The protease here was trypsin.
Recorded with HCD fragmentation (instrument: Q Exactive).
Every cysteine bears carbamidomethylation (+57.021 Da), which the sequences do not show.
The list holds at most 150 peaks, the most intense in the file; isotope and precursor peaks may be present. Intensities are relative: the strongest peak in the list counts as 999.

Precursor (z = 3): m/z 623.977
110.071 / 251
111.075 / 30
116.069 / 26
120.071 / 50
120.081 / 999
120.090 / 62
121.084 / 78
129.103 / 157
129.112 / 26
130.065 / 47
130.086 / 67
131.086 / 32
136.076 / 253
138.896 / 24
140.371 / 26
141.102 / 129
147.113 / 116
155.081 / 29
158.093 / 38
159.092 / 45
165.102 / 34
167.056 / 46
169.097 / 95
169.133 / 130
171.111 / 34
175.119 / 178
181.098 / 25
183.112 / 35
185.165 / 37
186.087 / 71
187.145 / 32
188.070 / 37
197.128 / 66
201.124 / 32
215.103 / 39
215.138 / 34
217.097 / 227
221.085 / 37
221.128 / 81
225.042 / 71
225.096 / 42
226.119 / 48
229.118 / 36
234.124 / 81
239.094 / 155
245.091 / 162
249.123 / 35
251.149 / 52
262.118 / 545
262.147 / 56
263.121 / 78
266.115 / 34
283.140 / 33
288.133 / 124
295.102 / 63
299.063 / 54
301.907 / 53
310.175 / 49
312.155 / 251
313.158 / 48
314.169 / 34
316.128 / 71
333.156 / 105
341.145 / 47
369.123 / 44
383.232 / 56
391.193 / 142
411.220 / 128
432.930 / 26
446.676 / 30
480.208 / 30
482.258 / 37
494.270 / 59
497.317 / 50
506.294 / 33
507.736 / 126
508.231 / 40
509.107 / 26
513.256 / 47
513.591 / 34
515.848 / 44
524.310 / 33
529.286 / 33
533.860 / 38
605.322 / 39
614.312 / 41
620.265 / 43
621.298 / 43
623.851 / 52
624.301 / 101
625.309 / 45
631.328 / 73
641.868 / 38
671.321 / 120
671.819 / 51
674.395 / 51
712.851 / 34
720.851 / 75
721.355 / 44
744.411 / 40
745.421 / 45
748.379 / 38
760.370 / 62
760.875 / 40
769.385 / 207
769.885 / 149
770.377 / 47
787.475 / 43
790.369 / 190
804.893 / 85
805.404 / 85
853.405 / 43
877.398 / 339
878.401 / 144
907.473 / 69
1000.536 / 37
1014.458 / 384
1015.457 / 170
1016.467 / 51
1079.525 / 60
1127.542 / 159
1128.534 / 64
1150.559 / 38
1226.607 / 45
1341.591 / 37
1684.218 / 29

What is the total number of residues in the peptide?
Number of residues: 17.

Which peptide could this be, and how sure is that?
FNAPVDVLHSGLNDSER - 0.99

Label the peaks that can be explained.
  110.071 Imm-H
  111.075 Imm-H M+1
  120.081 Imm-F
  121.084 Imm-F M+1
  129.112 Imm-R
  141.102 int(AP-CO)
  158.093 y1-NH3
  169.097 int(AP)
  169.133 int(PV-CO)
  171.111 int(GL)
  175.119 y1
  186.087 int(NA)
  197.128 int(PV)
  215.103 int(VD)
  225.096 int(HS)
  234.124 a2
  245.091 b2-NH3
  251.149 int(LH)
  262.118 b2
  263.121 b2 M+1
  283.140 int(NAP)
  312.155 int(PVD)
  313.158 int(PVD) M+1
  314.169 int(VDV)
  316.128 b3-NH3
  333.156 b3
  391.193 y3
  411.220 int(PVDV)
  507.736 y9 2+
  513.256 y14 3+
  513.591 y14 3+ M+1
  524.310 int(PVDVL)
  620.265 y5
  671.321 y12 2+
  671.819 y12 2+ M+1
  720.851 y13 2+
  721.355 y13 2+ M+1
  760.370 y14-H2O 2+
  760.875 y14-H2O 2+ M+1
  769.385 y14 2+
  769.885 y14 2+ M+1
  790.369 y7
  804.893 y15 2+
  853.405 y16-NH3 2+
  877.398 y8
  878.401 y8 M+1
  1014.458 y9
  1015.457 y9 M+1
  1016.467 y9 M+2
  1127.542 y10
  1226.607 y11